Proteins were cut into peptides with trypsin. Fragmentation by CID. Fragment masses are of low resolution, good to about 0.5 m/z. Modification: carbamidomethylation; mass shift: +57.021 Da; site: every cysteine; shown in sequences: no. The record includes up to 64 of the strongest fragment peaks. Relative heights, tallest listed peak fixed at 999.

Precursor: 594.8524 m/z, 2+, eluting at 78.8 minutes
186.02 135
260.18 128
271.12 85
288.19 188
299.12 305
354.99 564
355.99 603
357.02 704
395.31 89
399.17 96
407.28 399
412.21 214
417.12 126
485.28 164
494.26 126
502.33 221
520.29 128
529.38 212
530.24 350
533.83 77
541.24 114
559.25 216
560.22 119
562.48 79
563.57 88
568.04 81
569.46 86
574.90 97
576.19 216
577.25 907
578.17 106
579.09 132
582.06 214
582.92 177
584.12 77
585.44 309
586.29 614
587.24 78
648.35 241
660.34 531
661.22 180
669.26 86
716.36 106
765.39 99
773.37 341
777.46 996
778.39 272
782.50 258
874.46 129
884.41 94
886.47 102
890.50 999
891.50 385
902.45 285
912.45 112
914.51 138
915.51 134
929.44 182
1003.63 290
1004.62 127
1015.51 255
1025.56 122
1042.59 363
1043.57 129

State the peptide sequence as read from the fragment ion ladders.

Precursor (2+) at m/z 594.8524: neutral mass 1187.690 Da.

y-ion series, C-terminus onward, starting at 19.018 (water plus a proton):
y2 260.18: +241.16 = possibly K/Q + L/I
y3 407.28: +147.10 = F
y4 520.29: +113.01 = L/I
y5 648.35: +128.06 = K/Q
y6 777.46: +129.11 = E
y7 890.50: +113.04 = L/I
y8 1003.63: +113.13 = L/I
Whole peptide (MH+) minus the last y ion: 185.07 = possibly A + N, or G + K/Q

From a start of one proton (1.007), the b ions read from the N-terminal end:
b2 186.02: +185.01 = possibly A + N, or G + K/Q
b3 299.12: +113.10 = L/I
b4 412.21: +113.09 = L/I
b5 541.24: +129.03 = E
b6 669.26: +128.02 = K/Q
b7 782.50: +113.24 = L/I
b8 929.44: +146.94 = F
b9 1042.59: +113.15 = L/I
MH+ - H2O - last b ion: 128.10 = K/Q

Combined: [gap 185.01]LLE(K/Q)LFL(K/Q). These steps give only the mass of each gap. I and L are not distinguished.

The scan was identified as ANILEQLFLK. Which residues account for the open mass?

AN accounts for the 185.01 gap (calc. 185.080).
The peptide's calculated mass is 1187.691 Da.

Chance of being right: 0.99
Assignments:
| m/z | ion |
|---|---|
| 890.50 | y7 |
| 777.46 | y6 |
| 586.29 | precursor-H2O 2+ |
| 407.28 | y3 |
| 891.50 | y7 M+1 |
| 1042.59 | b9 |
| 299.12 | b3 |
| 1003.63 | y8 |
| 778.39 | y6 M+1 |
| 782.50 | b7 |
| 648.35 | y5 |
| 502.33 | y4-H2O or y8 2+ |
| 412.21 | b4 |
| 929.44 | b8 |
| 186.02 | b2 |
| 1043.57 | b9 M+1 |
| 520.29 | y4 |
| 260.18 | y2 |
| 1004.62 | y8 M+1 |
| 1025.56 | b9-NH3 |
| 541.24 | b5 |
| 912.45 | b8-NH3 |
| 765.39 | b7-NH3 |
| 395.31 | b4-NH3 |
| 669.26 | b6 |
| 271.12 | a3 |